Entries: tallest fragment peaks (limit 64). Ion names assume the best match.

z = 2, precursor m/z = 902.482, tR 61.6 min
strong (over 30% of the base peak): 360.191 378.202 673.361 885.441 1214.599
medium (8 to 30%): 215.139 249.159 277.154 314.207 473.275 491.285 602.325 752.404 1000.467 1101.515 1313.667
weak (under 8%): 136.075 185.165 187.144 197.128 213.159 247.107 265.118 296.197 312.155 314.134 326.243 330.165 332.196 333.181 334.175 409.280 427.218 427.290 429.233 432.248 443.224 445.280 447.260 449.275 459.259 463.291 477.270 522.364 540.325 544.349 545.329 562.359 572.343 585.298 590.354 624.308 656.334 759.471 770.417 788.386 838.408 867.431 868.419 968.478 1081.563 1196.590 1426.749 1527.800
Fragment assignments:
602.325	y5
673.361	y6
788.386	y7
885.441	y8
443.224	y8^2
1000.467	y9
1101.515	y10
1214.599	y11
1313.667	y12
1426.749	y13
1527.800	y14
277.154	b2
378.202	b3
491.285	b4
590.354	b5
585.298	y5-17
656.334	y6-17
867.431	y8-18
868.419	y8-17
1196.590	y11-18
360.191	b3-18
473.275	b4-18
572.343	b5-18
249.159	a2
463.291	a4
562.359	a5
185.165	int. LV-28
187.144	int. TL-28
197.128	int. TL-18
213.159	int. LV
215.139	int. TL
247.107	int. YT-18
265.118	int. YT
296.197	int. TLV-18
312.155	int. LTD-18
314.134	int. TDP
314.207	int. TLV
326.243	int. LVL
330.165	int. LTD
427.218	int. LTDP
427.290	int. TLVL
429.233	int. VLTD
477.270	int. YTLV
624.308	int. PDAPSR
136.075	imm. Y
Rank 1: LYTLVLTDPDAPSRKD
Certainty: high, 99%
Modified residues: none | Molecular formula: C80H130N20O27 | Calculated monoisotopic mass: 1802.9414 Da | Backbone bonds with an ion: 10 of 15 | Source protein: Phosphatidylethanolamine-binding protein 1 (PEBP1, P30086) | Location: 63-78 | Species: Homo sapiens | Stretches of unproven order: L1-Y2, P12-D16

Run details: Biological source: Homo sapiens. The sample: clinical group: histologically normal; time: fetal; material: liver; extract: basic reversed-phase peptide fractionation; method: basic reversed-phase fractionation, LTQ Orbitrap Elite; fraction: 18. Fragmentation: HCD.